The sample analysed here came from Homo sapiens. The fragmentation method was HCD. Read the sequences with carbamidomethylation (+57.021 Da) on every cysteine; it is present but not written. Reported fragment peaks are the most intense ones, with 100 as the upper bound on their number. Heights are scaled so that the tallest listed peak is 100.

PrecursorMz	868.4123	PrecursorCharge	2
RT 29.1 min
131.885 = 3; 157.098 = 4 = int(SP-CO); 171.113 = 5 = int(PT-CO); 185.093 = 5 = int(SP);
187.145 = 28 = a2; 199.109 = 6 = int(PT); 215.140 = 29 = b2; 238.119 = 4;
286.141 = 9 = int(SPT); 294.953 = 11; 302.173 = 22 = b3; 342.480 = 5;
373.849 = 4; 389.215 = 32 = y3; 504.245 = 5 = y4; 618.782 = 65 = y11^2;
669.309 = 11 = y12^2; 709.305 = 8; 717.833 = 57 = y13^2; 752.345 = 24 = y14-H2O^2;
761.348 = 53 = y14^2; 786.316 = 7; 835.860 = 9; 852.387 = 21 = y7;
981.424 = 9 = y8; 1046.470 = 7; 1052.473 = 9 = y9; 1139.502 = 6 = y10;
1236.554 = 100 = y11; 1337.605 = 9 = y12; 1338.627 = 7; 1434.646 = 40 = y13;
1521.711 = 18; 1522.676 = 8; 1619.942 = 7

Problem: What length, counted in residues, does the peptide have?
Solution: 16 residues long.

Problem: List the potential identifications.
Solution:
1. TLSPTPSAEGYQDVRD: almost certain

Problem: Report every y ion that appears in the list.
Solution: y3, y4, y7, y8, y9, y10, y11, y12, y13 and y14.

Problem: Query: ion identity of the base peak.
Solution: m/z 1236.554 is y11: the last 11 residues (PSAEGYQDVRD), charge 1+.

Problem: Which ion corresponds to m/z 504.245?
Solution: The ion at m/z 504.245 is y4, corresponding to the last 4 residues (DVRD), charge 1+.